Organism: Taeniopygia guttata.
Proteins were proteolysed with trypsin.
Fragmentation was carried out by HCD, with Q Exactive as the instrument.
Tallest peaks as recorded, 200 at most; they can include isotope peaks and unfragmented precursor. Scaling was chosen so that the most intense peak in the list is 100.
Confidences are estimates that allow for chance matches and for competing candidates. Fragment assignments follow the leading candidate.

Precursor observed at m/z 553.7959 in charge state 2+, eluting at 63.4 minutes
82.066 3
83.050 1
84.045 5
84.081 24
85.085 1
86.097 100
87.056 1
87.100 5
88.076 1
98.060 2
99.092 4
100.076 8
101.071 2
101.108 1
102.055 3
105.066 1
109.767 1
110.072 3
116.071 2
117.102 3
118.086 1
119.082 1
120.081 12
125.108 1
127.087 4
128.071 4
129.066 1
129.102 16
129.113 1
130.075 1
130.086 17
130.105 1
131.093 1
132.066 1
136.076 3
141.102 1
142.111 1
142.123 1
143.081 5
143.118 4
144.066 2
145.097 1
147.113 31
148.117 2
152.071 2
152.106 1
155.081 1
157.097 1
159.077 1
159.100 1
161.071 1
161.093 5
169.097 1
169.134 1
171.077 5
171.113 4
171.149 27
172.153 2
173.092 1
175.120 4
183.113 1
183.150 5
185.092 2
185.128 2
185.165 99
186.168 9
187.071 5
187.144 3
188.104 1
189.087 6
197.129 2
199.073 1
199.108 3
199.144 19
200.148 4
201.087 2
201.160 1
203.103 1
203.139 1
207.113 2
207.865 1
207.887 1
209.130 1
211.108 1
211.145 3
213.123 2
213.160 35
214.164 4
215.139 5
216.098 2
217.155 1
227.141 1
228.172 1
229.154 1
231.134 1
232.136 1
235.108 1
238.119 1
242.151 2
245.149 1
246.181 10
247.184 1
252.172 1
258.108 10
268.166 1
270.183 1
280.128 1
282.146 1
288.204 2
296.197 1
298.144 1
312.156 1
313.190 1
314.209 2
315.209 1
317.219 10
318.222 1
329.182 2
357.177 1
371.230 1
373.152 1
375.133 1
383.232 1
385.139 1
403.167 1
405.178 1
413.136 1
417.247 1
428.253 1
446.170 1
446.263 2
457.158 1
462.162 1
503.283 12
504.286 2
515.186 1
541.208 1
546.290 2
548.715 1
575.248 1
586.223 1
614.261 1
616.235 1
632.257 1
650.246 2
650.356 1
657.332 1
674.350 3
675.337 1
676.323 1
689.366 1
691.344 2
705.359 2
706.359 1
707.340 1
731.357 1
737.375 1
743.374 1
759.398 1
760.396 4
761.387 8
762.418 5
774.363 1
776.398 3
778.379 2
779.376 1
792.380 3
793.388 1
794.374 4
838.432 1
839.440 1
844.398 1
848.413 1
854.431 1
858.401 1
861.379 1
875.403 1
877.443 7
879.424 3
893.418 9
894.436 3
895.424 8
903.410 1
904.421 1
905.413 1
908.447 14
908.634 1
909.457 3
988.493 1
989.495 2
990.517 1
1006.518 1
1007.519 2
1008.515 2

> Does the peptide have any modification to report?
No, there is none to report.

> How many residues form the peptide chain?
The peptide is 9 residues long.

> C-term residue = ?
Residue: arginine (R).

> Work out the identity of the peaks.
[(84.05, "immonium E-H2O"), (86.10, "immonium L/I"), (87.10, "immonium L/I isotope"), (101.07, "immonium Q"), (102.06, "immonium E"), (120.08, "immonium F"), (129.11, "immonium R"), (171.15, "a2"), (172.15, "a2 isotope"), (175.12, "y1"), (199.14, "b2"), (200.15, "b2 isotope"), (288.20, "y2"), (417.25, "y3"), (546.29, "y4"), (674.35, "y5"), (743.37, "y6-H2O"), (761.39, "y6"), (908.45, "y7"), (909.46, "y7 isotope"), (1007.52, "y8"), (1008.52, "y8 isotope")]

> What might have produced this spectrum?
1. VVFSQEELR (secure)

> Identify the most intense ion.
What appears at m/z 86.097 is immonium L/I, namely the immonium ion of leucine or isoleucine.

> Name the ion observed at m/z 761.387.
m/z 761.387 = y6; the last 6 residues (SQEELR), charge 1+.